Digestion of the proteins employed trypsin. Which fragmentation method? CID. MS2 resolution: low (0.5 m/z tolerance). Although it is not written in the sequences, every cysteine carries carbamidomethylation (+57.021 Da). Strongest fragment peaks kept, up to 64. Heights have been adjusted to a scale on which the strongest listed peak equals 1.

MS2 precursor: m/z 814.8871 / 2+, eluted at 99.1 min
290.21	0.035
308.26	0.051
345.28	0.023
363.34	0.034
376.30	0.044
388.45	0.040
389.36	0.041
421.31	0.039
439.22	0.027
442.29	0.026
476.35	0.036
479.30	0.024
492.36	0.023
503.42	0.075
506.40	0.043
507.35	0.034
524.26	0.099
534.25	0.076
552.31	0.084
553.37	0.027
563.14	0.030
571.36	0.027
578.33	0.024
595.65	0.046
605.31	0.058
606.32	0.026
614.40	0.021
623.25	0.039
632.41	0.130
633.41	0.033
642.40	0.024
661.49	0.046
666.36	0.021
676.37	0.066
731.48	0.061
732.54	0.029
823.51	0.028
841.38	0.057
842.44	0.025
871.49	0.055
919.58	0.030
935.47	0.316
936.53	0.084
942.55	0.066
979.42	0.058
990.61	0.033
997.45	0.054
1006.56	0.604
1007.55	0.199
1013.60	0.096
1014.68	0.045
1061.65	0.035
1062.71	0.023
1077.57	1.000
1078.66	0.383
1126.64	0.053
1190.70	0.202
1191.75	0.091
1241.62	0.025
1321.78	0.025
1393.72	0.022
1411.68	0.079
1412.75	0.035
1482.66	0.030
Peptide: YGSMIAAM(ox)GVEDAVAK
Match probability: 50%
Other candidates: YGSMLAAM(ox)GVEDAVAK, probability 50%
Neutral mass: 1627.760 Da
Explained peaks for the leading candidate:
290.21	0.035 <b3-H2O>
308.26	0.051 <b3>
345.28	0.023 <n/a>
363.34	0.034 <n/a>
376.30	0.044 <n/a>
388.45	0.040 <y4>
389.36	0.041 <n/a>
421.31	0.039 <b4-H2O>
439.22	0.027 <b4>
442.29	0.026 <n/a>
476.35	0.036 <n/a>
479.30	0.024 <n/a>
492.36	0.023 <n/a>
503.42	0.075 <y5>
506.40	0.043 <n/a>
507.35	0.034 <n/a>
524.26	0.099 <a5>
534.25	0.076 <b5-H2O>
552.31	0.084 <b5>
553.37	0.027 <b5 13C>
563.14	0.030 <n/a>
571.36	0.027 <n/a>
578.33	0.024 <n/a>
595.65	0.046 <n/a>
605.31	0.058 <b6-H2O>
606.32	0.026 <n/a>
614.40	0.021 <y6-H2O>
623.25	0.039 <b6>
632.41	0.130 <y6>
633.41	0.033 <y6 13C>
642.40	0.024 <n/a>
661.49	0.046 <y13++>
666.36	0.021 <a7>
676.37	0.066 <b7-H2O>
731.48	0.061 <y7>
732.54	0.029 <y7 13C>
823.51	0.028 <b8-H2O>
841.38	0.057 <b8>
842.44	0.025 <b8 13C>
871.49	0.055 <n/a>
919.58	0.030 <n/a>
935.47	0.316 <y9>
936.53	0.084 <y9 13C>
942.55	0.066 <n/a>
979.42	0.058 <b10-H2O>
990.61	0.033 <n/a>
997.45	0.054 <b10>
1006.56	0.604 <y10>
1007.55	0.199 <y10 13C>
1013.60	0.096 <n/a>
1014.68	0.045 <n/a>
1061.65	0.035 <n/a>
1062.71	0.023 <n/a>
1077.57	1.000 <y11>
1078.66	0.383 <y11 13C>
1126.64	0.053 <b11>
1190.70	0.202 <y12>
1191.75	0.091 <y12 13C>
1241.62	0.025 <b12>
1321.78	0.025 <y13>
1393.72	0.022 <b14-H2O>
1411.68	0.079 <b14>
1412.75	0.035 <b14 13C>
1482.66	0.030 <b15>